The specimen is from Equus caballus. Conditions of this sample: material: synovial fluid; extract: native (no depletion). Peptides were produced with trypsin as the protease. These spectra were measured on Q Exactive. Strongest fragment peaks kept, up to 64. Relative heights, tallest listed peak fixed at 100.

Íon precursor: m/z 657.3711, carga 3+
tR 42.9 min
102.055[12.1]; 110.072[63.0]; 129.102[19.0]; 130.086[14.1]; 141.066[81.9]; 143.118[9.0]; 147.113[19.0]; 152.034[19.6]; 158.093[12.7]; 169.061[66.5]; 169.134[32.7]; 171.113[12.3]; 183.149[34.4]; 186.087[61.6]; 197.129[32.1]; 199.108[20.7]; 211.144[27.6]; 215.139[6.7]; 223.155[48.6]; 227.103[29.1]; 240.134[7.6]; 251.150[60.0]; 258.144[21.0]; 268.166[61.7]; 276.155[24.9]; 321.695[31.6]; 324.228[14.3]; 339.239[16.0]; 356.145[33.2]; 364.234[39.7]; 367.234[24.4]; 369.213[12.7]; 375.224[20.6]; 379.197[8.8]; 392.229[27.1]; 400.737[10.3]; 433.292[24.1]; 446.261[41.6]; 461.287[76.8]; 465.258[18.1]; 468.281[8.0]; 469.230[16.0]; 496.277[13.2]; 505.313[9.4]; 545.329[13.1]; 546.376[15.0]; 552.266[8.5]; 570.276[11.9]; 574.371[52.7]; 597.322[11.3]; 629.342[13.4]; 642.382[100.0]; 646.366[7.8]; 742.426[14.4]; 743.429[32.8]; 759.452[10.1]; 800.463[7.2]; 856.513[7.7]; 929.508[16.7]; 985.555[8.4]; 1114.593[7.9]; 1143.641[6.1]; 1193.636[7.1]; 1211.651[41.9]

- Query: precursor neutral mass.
  It comes to 1969.091 Da, via (m/z − 1.00728) × 3.

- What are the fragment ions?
  147.113 [y1+] | 276.155 [y2+] | 375.224 [y3+] | 446.261 [y4+] | 545.329 [y5+] | 642.382 [y6+] | 321.695 [y6++] | 743.429 [y7+] | 1211.651 [y11+] | 186.087 [b2+] | 646.366 [b6+] | 759.452 [b7+] | 985.555 [b9+] | 1114.593 [b10+] | 129.102 [y1-H2O+] | 130.086 [y1-NH3+] | 258.144 [y2-H2O+] | 1193.636 [y11-H2O+] | 597.322 [y11-H2O++] | 169.061 [b2-NH3+] | 379.197 [b4-NH3+] | 629.342 [b6-NH3+] | 742.426 [b7-NH3+] | 158.093 [a2+] | 143.118 [internal VA-CO] | 169.134 [internal PV-CO] | 171.113 [internal VA] | 183.149 [internal PI-CO] | 197.129 [internal PV] | 199.108 [internal TP] | 211.144 [internal PI] | 215.139 [internal LT] | 223.155 [internal LH-CO] | 227.103 [internal PE] | 251.150 [internal LH] | 268.166 [internal PVA] | 324.228 [internal PIL] | 356.145 [internal PEE] | 364.234 [internal ILH] | 367.234 [internal PVAV] | 369.213 [internal TPVA] | 461.287 [internal PILH] | 469.230 [internal IPEE] | 496.277 [internal PVAVE] | 570.276 [internal PEELT] | 574.371 [internal PILHI] | 102.055 [E immonium] | 110.072 [H immonium]

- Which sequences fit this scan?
  ANPILHIPEELTPVAVEK
Confidence: near certain, 99%

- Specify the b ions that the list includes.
  b2, b6, b7, b9 and b10.

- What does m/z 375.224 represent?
  m/z 375.224 is due to y3+, that is, the last 3 residues (VEK), charge 1+.

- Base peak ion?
  m/z 642.382 corresponds to y6+, i.e. the last 6 residues (PVAVEK), charge 1+.